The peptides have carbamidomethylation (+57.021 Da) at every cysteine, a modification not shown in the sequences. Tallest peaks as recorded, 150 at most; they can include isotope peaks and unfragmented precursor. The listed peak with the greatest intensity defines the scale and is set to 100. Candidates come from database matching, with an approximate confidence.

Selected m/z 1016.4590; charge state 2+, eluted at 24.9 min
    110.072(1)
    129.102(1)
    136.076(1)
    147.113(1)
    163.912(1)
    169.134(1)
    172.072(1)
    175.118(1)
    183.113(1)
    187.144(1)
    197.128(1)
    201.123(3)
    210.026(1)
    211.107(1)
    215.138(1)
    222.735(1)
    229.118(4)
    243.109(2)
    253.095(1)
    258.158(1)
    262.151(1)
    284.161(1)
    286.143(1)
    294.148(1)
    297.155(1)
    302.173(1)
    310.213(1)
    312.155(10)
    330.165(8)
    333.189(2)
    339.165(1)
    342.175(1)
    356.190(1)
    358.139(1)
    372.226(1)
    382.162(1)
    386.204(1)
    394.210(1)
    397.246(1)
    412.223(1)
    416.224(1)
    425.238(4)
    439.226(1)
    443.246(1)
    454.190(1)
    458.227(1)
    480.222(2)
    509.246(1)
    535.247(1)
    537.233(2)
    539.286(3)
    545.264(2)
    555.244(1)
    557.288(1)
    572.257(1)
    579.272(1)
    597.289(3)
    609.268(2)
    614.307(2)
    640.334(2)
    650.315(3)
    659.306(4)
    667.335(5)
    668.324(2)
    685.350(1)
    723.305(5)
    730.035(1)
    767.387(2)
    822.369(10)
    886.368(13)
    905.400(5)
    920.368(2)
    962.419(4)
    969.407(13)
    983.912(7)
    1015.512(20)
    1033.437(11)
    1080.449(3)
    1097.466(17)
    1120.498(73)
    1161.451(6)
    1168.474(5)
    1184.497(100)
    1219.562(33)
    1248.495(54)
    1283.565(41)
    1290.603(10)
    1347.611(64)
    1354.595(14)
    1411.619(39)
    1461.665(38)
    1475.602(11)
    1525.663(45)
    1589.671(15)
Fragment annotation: 175.118 (y1+ +R) | 262.151 (y2+ +S) | 333.189 (y3+ +A) | 480.222 (y4+ +M[+15.9949]) | 609.268 (y5+ +E) | 723.305 (y6+ +N) | 886.368 (y7+ +Y) | 1161.451 (y9+ +QM[+15.9949]) | 1248.495 (y10+ +S) | 1475.602 (y13+ +GAV) | 1589.671 (y14+ +N) | 229.118 (b2+ +DL) | 330.165 (b3+ +T) | 443.246 (b4+ +L) | 557.288 (b5+ +N) | 614.307 (b6+ +G) | 685.350 (b7+ +A) | 416.224 (y4-CH4SO+) | 545.264 (y5-CH4SO+) | 659.306 (y6-CH4SO+) | 822.369 (y7-CH4SO+) | 969.407 (y8-CH4SO+) | 1097.466 (y9-CH4SO+) | 1184.497 (y10-CH4SO+) | 1283.565 (y11-CH4SO+) | 1354.595 (y12-CH4SO+) | 1411.619 (y13-CH4SO+) | 1525.663 (y14-CH4SO+) | 211.107 (b2-H2O+) | 312.155 (b3-H2O+) | 425.238 (b4-H2O+) | 539.286 (b5-H2O+) | 597.289 (b6-NH3+) | 667.335 (b7-H2O+) | 668.324 (b7-NH3+) | 767.387 (b8-NH3+) | 201.123 (a2+) | 302.173 (a3+) | 243.109 (internal NGA) | 342.175 (internal NGAV) | 356.190 (internal LNGA) | 386.204 (internal TLNG) | 136.076 (Y immonium)
Putative peptide: DLTLNGAVSQM[+15.9949]YNEM[+15.9949]ASR
Reliability: very high
Mods: oxidation on M11 and oxidation on M15
Chemical formula: C82H134N24O32S2
Explained intensity: 60%
Backbone bonds with an ion: 15 of 17
Protein: 60S ribosomal protein L18a (PPAR00522_LOCUS14045, A0A7S0YJ75)
Protein positions: 101-118
Observed mass: 2030.903 Da

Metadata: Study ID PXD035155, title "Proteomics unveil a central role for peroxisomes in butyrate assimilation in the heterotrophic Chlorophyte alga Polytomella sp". Sample organism: Polytomella sp. SAG 198.80. The sample: strain: SAG 198.80; material: cells; medium: HBP medium with butyrate (1 gC/L); time: exponential growth phase. For digestion, trypsin was used. The mass spectrometer was Q Exactive HF.